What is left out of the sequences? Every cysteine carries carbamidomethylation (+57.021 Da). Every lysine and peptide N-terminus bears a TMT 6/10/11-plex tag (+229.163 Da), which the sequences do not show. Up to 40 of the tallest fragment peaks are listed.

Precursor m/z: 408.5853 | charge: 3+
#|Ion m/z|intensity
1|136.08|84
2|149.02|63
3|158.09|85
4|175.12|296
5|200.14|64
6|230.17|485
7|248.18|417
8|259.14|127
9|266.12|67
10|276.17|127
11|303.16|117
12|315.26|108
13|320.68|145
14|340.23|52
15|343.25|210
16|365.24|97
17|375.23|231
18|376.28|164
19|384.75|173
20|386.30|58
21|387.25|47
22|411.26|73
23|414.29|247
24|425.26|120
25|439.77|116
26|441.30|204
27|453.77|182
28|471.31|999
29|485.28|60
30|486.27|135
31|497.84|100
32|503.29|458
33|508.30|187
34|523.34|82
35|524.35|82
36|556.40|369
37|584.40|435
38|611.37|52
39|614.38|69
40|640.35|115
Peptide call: LAGLHQVTR
Confidence: 99%
Alternative assignments: none
Mods: only the fixed ones
Precursor mass error: -0.7 ppm
Explained intensity: 67%
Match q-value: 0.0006
Organism: Homo sapiens
Order not shown by the fragments: none
Ion assignments: 471.31 b3, 230.17 intact tag, 503.29 y4, 584.40 b4, 556.40 a4, 175.12 y1, 414.29 b2, 375.23 y3, 343.25 b1, 320.68 y5^2, 486.27 y4-17, 259.14 y2-17, 276.17 y2, 425.26 b6^2, 640.35 y5, 315.26 a1, 158.09 y1-17, 266.12 internal HQ, 485.28 y4-18, 386.30 a2

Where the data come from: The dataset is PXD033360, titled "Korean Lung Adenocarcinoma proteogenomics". Taxon: Homo sapiens. Sample conditions: material: lung tissue; clinical group: never-smoker lung adenocarcinoma without EGFR or ALK alteration; extract: tryptic peptides, high-pH reversed-phase fraction, global proteome; fraction: 15. Proteolysis was carried out with trypsin. Run on Q Exactive, fragmented with HCD.